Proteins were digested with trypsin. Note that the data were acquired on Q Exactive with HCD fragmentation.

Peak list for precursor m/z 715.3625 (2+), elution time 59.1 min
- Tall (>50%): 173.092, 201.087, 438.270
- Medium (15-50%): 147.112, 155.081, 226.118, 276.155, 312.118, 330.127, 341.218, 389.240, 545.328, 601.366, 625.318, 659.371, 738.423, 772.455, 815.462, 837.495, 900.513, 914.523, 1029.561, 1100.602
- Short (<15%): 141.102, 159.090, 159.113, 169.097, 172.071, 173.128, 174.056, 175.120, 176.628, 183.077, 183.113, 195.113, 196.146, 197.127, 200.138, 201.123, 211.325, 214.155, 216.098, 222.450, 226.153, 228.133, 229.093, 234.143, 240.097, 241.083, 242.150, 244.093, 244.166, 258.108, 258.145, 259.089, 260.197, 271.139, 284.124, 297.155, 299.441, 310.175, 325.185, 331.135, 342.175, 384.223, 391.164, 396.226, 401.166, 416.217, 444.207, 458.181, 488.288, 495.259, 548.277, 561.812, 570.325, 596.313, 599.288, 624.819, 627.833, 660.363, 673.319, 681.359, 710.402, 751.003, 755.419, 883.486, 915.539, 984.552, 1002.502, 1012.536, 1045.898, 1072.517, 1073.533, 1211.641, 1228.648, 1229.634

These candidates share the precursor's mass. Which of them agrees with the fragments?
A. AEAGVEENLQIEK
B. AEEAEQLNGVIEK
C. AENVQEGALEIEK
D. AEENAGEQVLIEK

(B)
Ion types: b and y; matched: 6 for A, 13 for B, 5 for C and 7 for D.

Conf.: confident, 99%
What each peak is:
| m/z | ion |
|---|---|
| 147.112 | y1+ |
| 172.071 | internal NG |
| 173.092 | a2+ |
| 183.077 | b2-H2O+ |
| 200.138 | internal LN-CO |
| 201.087 | b2+ |
| 214.155 | internal QL-CO |
| 228.133 | internal LN |
| 240.097 | internal EQ-H2O |
| 241.083 | internal EE-H2O |
| 242.150 | internal QL |
| 258.108 | internal EQ |
| 258.145 | y2-H2O+ |
| 259.089 | internal EE |
| 271.139 | internal NGV |
| 276.155 | y2+ |
| 312.118 | b3-H2O+ |
| 330.127 | b3+ |
| 384.223 | internal LNGV |
| 389.240 | y3+ |
| 401.166 | b4+ |
| 545.328 | y5+ |
| 659.371 | y6+ |
| 772.455 | y7+ |
| 883.486 | y8-NH3+ |
| 900.513 | y8+ |
| 1012.536 | y9-NH3+ |
| 1029.561 | y9+ |
| 1100.602 | y10+ |
| 1229.634 | y11+ |